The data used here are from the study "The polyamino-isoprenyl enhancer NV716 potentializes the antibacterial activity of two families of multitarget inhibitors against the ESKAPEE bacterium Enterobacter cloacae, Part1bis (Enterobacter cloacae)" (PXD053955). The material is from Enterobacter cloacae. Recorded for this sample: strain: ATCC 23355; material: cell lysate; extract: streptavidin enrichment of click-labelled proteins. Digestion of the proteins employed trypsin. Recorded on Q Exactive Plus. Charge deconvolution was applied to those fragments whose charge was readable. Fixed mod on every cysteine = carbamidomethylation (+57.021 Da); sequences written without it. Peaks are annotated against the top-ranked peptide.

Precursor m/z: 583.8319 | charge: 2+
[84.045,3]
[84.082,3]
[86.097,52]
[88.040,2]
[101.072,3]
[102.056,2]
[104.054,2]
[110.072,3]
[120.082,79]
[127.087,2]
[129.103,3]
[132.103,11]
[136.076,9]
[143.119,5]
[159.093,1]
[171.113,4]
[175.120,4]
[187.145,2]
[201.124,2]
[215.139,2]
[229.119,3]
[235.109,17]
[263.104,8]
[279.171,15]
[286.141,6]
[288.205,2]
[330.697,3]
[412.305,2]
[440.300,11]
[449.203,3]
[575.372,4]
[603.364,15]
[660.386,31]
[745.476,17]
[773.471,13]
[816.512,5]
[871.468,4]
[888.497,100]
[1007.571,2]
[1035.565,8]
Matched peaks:
132.103,y1
279.171,y2
440.300,b4
603.364,b5
660.386,b6
330.697,b6^2
773.471,b7
888.497,b8
1035.565,b9
871.468,b8-NH3
412.305,a4
575.372,a5
745.476,a7
1007.571,a9
143.119,internal VA-CO
171.113,internal VA
201.124,internal ID-CO
229.119,internal ID
235.109,internal DF-CO
263.104,internal DF
286.141,internal GID
449.203,internal YGID
86.097,immonium L/I
88.040,immonium D
120.082,immonium F
136.076,immonium Y
Rank 1: RVALYGIDFL
Match confidence: 99%
Could also be: none found
Monoisotopic mass: 1165.6495 Da
Bonds covered: 6 of 9
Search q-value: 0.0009
Termini: one end was not made by the enzyme
Order taken from the database: R1-L4